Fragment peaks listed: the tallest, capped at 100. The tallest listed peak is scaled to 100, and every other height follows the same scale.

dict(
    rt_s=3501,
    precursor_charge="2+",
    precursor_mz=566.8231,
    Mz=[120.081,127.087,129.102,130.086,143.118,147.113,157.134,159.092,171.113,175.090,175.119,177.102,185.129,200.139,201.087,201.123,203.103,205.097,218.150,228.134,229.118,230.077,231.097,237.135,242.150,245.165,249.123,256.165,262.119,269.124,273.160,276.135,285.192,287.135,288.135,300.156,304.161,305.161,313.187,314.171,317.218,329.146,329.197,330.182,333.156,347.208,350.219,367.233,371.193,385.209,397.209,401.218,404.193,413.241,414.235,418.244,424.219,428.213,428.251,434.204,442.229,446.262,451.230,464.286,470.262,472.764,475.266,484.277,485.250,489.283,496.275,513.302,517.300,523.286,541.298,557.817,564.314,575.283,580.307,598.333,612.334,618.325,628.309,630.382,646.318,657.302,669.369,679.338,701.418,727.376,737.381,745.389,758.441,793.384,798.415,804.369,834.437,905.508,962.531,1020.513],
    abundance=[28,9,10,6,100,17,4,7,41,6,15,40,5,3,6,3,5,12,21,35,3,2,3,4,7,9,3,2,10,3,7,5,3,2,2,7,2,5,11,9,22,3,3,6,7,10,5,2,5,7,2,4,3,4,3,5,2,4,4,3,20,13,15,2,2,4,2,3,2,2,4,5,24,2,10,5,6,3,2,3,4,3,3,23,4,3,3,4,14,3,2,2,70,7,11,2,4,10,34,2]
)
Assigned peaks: 147.113 is y1 +K | 218.150 is y2 +A | 317.218 is y3 +V | 446.262 is y4 +E | 517.300 is y5 +A | 630.382 is y6 +L | 701.418 is y7 +A | 758.441 is y8 +G | 905.508 is y9 +F | 962.531 is y10 +G | 171.113 is b2 +GL | 228.134 is b3 +G | 129.102 is y1-18 | 130.086 is y1-17 | 201.123 is y2-17 | 428.251 is y4-18 | 472.764 is y10-18^2+ | 485.250 is b6-18 | 598.333 is b7-18 | 669.369 is b8-18 | 798.415 is b9-18 | 143.118 is a2 | 200.139 is a3 | 557.817 is precursor-18^2+ | 157.134 is internal AL-28 | 177.102 is internal GF-28 | 185.129 is internal AL | 201.087 is internal AE | 205.097 is internal GF | 229.118 is internal EV | 242.150 is internal GAL | 256.165 is internal ALA | 262.119 is internal GFG | 276.135 is internal FGA | 300.156 is internal AEV | 313.187 is internal GALA | 314.171 is internal LAE | 333.156 is internal GFGA | 371.193 is internal AEVA | 385.209 is internal ALAE | 413.241 is internal LAEV | 120.081 is imm. F
What it could be:
1. GLGFGALAEVAK (high, 99%)
Modified residues: none | Elemental formula: C52H85N13O15 | Monoisotopic mass: 1131.6288 Da | Bonds covered: 10 of 11 | Order not fixed by the main ion series: G1-L2

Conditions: The sample material stems from Homo sapiens. The spectra were recorded with HCD fragmentation.